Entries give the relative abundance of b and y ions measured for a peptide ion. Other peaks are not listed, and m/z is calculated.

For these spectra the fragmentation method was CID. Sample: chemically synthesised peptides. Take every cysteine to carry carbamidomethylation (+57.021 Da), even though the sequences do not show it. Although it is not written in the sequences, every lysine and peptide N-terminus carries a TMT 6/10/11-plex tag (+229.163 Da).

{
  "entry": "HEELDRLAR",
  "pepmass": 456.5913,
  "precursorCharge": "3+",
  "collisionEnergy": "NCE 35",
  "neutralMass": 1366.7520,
  "mz_values": [372.2298, 436.7511, 258.1743, 597.3275, 496.2717, 625.3143, 367.2291, 853.4253, 313.1608, 359.2401, 175.1190, 427.2163, 505.2668, 561.8089, 501.2724, 248.6395, 369.7028, 515.3412, 246.1561, 315.6877, 184.1182, 738.3984],
  "intensity_values": [100, 84, 67, 57, 40, 39, 26, 22, 19, 18, 17, 17, 15, 13, 11, 7, 7, 7, 5, 5, 2, 2],
  "ion": ["y6 2+", "y7 2+", "y4 2+", "b8 2+", "b2", "b3", "b1", "b5", "b3 2+", "y3", "y1", "b5 2+", "b6 2+", "b7 2+", "y8 2+", "b2 2+", "b4 2+", "y4", "y2", "y5 2+", "b1 2+", "b4"]
}

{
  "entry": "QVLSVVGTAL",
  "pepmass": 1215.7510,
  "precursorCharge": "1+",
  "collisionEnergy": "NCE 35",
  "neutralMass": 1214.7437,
  "mz_values": [855.5501, 1013.6193, 756.4817, 1084.6564, 657.4133, 912.5716, 570.3813, 457.2972, 358.2288],
  "intensity_values": [100, 60, 59, 46, 40, 37, 28, 16, 6],
  "ion": ["b6", "b8", "b5", "b9", "b4", "b7", "b3", "b2", "b1"]
}

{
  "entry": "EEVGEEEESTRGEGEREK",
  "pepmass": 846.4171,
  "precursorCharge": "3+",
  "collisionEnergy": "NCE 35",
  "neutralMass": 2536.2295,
  "mz_values": [689.3678, 753.8891, 773.3879, 882.9317, 488.2554, 1025.4979, 1160.5156, 661.4194, 1031.4730, 902.4305, 1090.0193, 874.3947, 818.4104, 938.9160, 1016.9665, 1081.4878, 359.2128, 376.2757, 976.5261, 752.8519, 1033.5476, 587.3238, 505.3183, 517.2774, 645.8518, 975.9637, 331.2133, 424.2454, 644.3453, 488.7667, 781.3626, 595.3279, 790.4620, 947.4530, 1247.5477, 1348.5953, 1690.7605, 847.4835, 1189.6487, 395.7346, 1504.6964, 1876.8246],
  "intensity_values": [100, 85, 74, 71, 67, 67, 66, 61, 56, 54, 54, 49, 48, 39, 38, 38, 36, 36, 36, 33, 33, 30, 25, 25, 23, 23, 21, 21, 21, 18, 15, 11, 10, 10, 5, 5, 5, 3, 3, 2, 2, 2],
  "ion": ["y10 2+", "y11 2+", "b5", "y13 2+", "b2", "y16 2+", "b8", "y3", "b7", "b6", "y17 2+", "b14 2+", "y12 2+", "b15 2+", "b16 2+", "b17 2+", "b1", "y1", "y6", "b11 2+", "y7", "b3", "y2", "y7 2+", "y9 2+", "y15 2+", "y3 2+", "y5 2+", "b4", "y6 2+", "b12 2+", "y8 2+", "y4", "y14 2+", "b9", "b10", "b13", "y5", "y8", "y4 2+", "b11", "b15"]
}

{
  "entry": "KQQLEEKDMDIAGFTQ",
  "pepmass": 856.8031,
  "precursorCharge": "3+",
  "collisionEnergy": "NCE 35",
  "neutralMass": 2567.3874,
  "mz_values": [967.0370, 1161.1426, 1059.0977, 1023.5790, 1087.6084, 1211.6664, 843.5453, 909.5236, 543.3396, 607.8609, 636.3351, 786.4899, 587.4281, 751.3621, 248.1241, 478.8183, 523.2511, 715.4867, 742.3687, 882.4026, 1085.6719, 1354.6874, 358.2470, 422.2763, 452.2140, 927.4612, 1214.7145, 677.8474, 956.6293, 997.4295, 1483.7300],
  "intensity_values": [100, 99, 75, 60, 57, 32, 25, 19, 11, 11, 11, 8, 7, 5, 4, 4, 4, 4, 4, 4, 4, 4, 3, 3, 3, 3, 3, 1, 1, 1, 1],
  "ion": ["b10 2+", "b14 2+", "b12 2+", "b11 2+", "b13 2+", "b15 2+", "b3", "b9 2+", "b5 2+", "b6 2+", "y6", "b7 2+", "b1", "y7", "y2", "b4 2+", "y5", "b2", "y11 2+", "y8", "b5", "y10", "b2 2+", "b3 2+", "y4", "y14 2+", "b6", "y10 2+", "b4", "y9", "y11"]
}

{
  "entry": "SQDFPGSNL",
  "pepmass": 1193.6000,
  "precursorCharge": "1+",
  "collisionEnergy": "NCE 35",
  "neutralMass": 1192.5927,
  "mz_values": [560.2878, 707.3562, 1062.5054, 948.4624, 861.4304, 445.2608, 487.2511, 634.3195, 804.4089],
  "intensity_values": [100, 67, 28, 13, 7, 6, 5, 5, 5],
  "ion": ["b3", "b4", "b8", "b7", "b6", "b2", "y5", "y6", "b5"]
}

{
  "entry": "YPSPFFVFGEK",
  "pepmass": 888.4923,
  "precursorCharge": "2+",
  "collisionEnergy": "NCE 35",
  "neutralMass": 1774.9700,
  "mz_values": [1383.7510, 393.2336, 709.4082, 1199.6663, 562.3398, 808.4766, 577.3184, 376.2757, 955.5450, 1067.5763, 692.3792, 1400.7089, 968.5079, 1214.6448, 821.4395, 600.3367, 1286.6982, 505.3183, 490.2863, 1102.6134, 1271.6663],
  "intensity_values": [100, 45, 30, 22, 19, 14, 12, 11, 11, 11, 10, 10, 8, 8, 6, 5, 5, 3, 2, 2, 2],
  "ion": ["y10", "b1", "y4", "y8", "y3", "y5", "b3", "y1", "y6", "b7", "y10 2+", "b10", "b6", "b8", "b5", "y8 2+", "y9", "y2", "b2", "y7", "b9"]
}

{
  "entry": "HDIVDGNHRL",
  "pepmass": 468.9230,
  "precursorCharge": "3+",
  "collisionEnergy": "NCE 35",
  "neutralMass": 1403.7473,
  "mz_values": [425.2619, 711.3533, 482.2561, 298.6668, 595.3401, 405.7145, 596.3263, 462.2565, 298.1737, 810.4217, 347.7079, 405.2214, 694.4086, 809.4355, 356.1803, 241.6317, 367.2291, 433.7321, 637.3336, 539.3049, 288.2030, 559.2830, 213.1346, 270.1561, 490.7536, 519.7700, 184.1182, 980.4999, 866.4570],
  "intensity_values": [100, 90, 81, 80, 76, 69, 68, 58, 45, 36, 33, 30, 27, 25, 24, 17, 14, 14, 12, 11, 9, 8, 6, 5, 4, 4, 2, 2, 1],
  "ion": ["y3", "y6", "b2", "y5 2+", "b3", "y7 2+", "y5", "y8 2+", "b3 2+", "y7", "b4 2+", "b5 2+", "b4", "b5", "y6 2+", "b2 2+", "b1", "b6 2+", "b9 2+", "y4", "y2", "b8 2+", "y3 2+", "y4 2+", "b7 2+", "y9 2+", "b1 2+", "b7", "b6"]
}

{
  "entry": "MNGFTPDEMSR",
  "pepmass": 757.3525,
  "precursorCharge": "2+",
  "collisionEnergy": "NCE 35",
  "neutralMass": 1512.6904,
  "mz_values": [992.4709, 522.2341, 780.3912, 679.3435, 734.3138, 1121.5134, 1153.4943, 393.1915, 1039.4513, 361.2107, 835.3615, 475.2536, 532.2751, 982.4299, 1252.5540, 1339.5859, 262.1510, 637.2610, 877.4440],
  "intensity_values": [100, 98, 46, 31, 26, 26, 26, 19, 15, 12, 12, 11, 10, 7, 7, 7, 2, 2, 1],
  "ion": ["b7", "y4", "b5", "b4", "y6", "b8", "y10", "y3", "y9", "b1", "y7", "b2", "b3", "y8", "b9", "b10", "y2", "y5", "b6"]
}

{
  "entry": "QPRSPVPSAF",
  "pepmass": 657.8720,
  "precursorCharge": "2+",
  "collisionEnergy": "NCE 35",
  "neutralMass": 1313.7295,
  "mz_values": [957.5153, 575.3325, 894.5359, 421.2082, 358.2288, 539.8140, 447.7716, 496.2979, 611.3827, 617.3293, 698.4147, 1078.6206, 237.1234, 704.3614, 398.2374, 860.4625, 1149.6577, 324.1554, 455.2816, 520.2766, 795.4675, 430.7349, 479.2613],
  "intensity_values": [100, 99, 81, 54, 46, 43, 27, 18, 10, 7, 6, 5, 4, 4, 3, 3, 3, 2, 2, 2, 2, 1, 1],
  "ion": ["y9", "b9 2+", "b6", "y4", "b1", "b8 2+", "b6 2+", "b7 2+", "b3", "y6", "b4", "b8", "y2", "y7", "b5 2+", "y8", "b9", "y3", "b2", "y5", "b5", "y8 2+", "y9 2+"]
}

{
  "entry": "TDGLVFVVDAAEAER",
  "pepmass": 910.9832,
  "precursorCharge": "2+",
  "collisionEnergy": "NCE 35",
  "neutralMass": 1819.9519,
  "mz_values": [646.3155, 1175.6510, 1375.7216, 1106.5476, 715.4188, 446.2448, 616.3503, 862.4872, 961.5556, 1205.6161, 959.4792, 860.4108, 1060.6240, 503.2663, 761.3424, 375.1987, 1446.7678, 1490.7485, 1646.8475, 1318.7002, 1246.6881, 1317.7252, 504.2412, 331.2179, 575.2784, 688.3644, 1517.8049, 745.8779],
  "intensity_values": [100, 70, 61, 51, 48, 46, 38, 35, 31, 28, 18, 17, 16, 15, 12, 11, 10, 10, 9, 8, 7, 6, 4, 3, 3, 3, 3, 2],
  "ion": ["y6", "b9", "y13", "y10", "b5", "b2", "b4", "b6", "b7", "y11", "y9", "y8", "b8", "b3", "y7", "y3", "b12", "y14", "b14", "y12", "b10", "b11", "y4", "b1", "y5", "y13 2+", "b13", "y14 2+"]
}

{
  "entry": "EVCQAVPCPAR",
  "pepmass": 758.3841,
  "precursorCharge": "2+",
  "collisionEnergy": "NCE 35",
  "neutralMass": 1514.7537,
  "mz_values": [916.4760, 600.2922, 817.4075, 1058.4869, 359.2128, 1157.5554, 699.3607, 458.2812, 770.3978, 746.3704, 898.4564, 618.3119, 1173.5593, 1341.6493, 343.2088, 503.2395, 1013.5287],
  "intensity_values": [100, 83, 55, 35, 28, 28, 20, 17, 15, 13, 13, 12, 10, 7, 6, 3, 1],
  "ion": ["b6", "y5", "b5", "y9", "b1", "y10", "y6", "b2", "y7", "b4", "y8", "b3", "b8", "b10", "y3", "y4", "b7"]
}

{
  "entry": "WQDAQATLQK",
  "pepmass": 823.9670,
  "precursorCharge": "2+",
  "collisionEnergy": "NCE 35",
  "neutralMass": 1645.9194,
  "mz_values": [659.3350, 988.5989, 718.4661, 789.5032, 1231.6843, 376.2757, 858.4307, 1271.6582, 929.4678, 1103.6259, 416.2495, 504.3343, 544.3081, 617.4184, 917.5618, 730.3721, 1030.5155, 1143.5996],
  "intensity_values": [100, 84, 18, 16, 16, 15, 15, 14, 13, 13, 12, 12, 12, 12, 10, 9, 9, 8],
  "ion": ["b3", "y7", "y4", "y5", "y9", "y1", "b5", "b9", "b6", "y8", "b1", "y2", "b2", "y3", "y6", "b4", "b7", "b8"]
}

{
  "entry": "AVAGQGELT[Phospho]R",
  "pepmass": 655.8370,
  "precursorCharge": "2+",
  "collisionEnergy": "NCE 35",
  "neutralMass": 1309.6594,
  "mz_values": [598.2596, 842.4570, 955.5410, 400.2757, 301.2073, 471.3128, 528.3343, 840.3611, 1010.4667, 911.3983, 469.2170, 713.4144, 356.1330, 505.7370, 783.3397, 1136.5551, 328.1442],
  "intensity_values": [100, 47, 23, 20, 15, 15, 15, 11, 11, 9, 6, 5, 3, 2, 2, 2, 1],
  "ion": ["y4", "b7", "b8", "b2", "b1", "b3", "b4", "y7", "y9", "y8", "y3", "b6", "y2", "y9 2+", "y6", "b9", "y5 2+"]
}

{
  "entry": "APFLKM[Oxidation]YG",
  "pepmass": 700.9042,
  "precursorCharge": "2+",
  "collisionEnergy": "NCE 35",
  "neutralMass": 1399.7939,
  "mz_values": [1100.6012, 301.2073, 550.8042, 508.3389, 663.3882, 581.8566, 658.4125, 743.3959, 545.3285, 856.4800, 386.1380, 1015.6705, 1003.5484, 398.2601, 502.2778],
  "intensity_values": [100, 71, 46, 38, 24, 19, 13, 10, 8, 7, 3, 3, 2, 1, 1],
  "ion": ["y7", "b1", "y7 2+", "b5 2+", "b7 2+", "b6 2+", "b4", "y4", "b3", "y5", "y3", "b5", "y6", "b2", "y6 2+"]
}